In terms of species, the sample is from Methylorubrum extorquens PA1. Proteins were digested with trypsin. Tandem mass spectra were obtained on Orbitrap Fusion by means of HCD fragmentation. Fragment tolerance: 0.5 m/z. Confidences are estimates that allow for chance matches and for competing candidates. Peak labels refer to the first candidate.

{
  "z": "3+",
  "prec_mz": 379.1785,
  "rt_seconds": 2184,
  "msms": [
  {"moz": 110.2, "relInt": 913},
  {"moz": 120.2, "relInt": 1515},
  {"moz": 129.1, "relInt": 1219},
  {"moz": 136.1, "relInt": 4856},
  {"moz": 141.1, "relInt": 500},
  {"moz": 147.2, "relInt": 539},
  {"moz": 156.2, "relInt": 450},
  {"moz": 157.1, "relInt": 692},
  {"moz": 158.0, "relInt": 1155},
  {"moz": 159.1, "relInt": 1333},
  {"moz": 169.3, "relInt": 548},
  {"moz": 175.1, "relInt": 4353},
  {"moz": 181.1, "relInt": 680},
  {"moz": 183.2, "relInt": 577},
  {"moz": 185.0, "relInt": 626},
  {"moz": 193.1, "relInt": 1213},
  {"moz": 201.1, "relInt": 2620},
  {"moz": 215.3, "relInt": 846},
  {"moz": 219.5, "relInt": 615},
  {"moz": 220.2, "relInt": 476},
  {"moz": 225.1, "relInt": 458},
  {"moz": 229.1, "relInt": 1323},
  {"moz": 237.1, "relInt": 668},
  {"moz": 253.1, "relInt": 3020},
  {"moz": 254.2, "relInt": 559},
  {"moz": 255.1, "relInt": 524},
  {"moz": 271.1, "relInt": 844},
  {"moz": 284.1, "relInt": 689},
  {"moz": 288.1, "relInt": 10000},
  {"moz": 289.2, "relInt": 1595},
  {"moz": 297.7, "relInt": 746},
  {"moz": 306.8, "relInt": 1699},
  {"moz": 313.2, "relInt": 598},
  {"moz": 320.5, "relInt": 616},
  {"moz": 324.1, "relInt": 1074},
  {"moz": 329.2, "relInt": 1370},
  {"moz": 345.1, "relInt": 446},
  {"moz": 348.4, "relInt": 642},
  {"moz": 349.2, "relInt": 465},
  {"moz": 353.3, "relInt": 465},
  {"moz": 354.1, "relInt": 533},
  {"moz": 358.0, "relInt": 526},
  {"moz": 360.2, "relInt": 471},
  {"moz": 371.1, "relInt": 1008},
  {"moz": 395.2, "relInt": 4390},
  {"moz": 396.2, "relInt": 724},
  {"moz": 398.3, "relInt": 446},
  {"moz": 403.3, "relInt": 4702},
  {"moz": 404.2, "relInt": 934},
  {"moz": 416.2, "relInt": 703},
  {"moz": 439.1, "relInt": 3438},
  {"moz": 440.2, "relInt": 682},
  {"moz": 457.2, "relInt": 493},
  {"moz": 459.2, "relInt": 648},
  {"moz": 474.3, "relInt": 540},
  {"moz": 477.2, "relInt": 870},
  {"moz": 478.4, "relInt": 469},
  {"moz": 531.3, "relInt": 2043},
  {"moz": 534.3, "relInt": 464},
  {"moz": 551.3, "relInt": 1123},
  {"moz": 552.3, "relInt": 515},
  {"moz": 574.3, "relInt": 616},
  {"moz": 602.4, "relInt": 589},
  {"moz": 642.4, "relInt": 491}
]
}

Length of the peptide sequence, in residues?
It has 9 residues.

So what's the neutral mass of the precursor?
1134.514 Da; that is (m/z − 1.00728) times 3.

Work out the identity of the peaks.
175.1  y1 +R
288.1  y2 +L
403.3  y3 +D
534.3  y4 +M
324.1  b3 +SVH
439.1  b4 +D
158.0  y1-17
271.1  y2-17
159.1  a2
136.1  imm(Y)
404.2  y3 M+1
440.2  b4 M+1

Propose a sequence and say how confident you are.
SVHDYMDLR
Conf.: 0.99

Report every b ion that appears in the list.
b3 and b4.

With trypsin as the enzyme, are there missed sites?
None.

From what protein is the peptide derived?
Phytoene desaturase (Phytoene dehydrogenase) (ctrI, A0A2N9ANX6), residues 76 to 84; it is shared, with other genes numbering 1.

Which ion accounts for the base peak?
That peak, m/z 288.1, is y2: the last 2 residues (LR), charge 1+.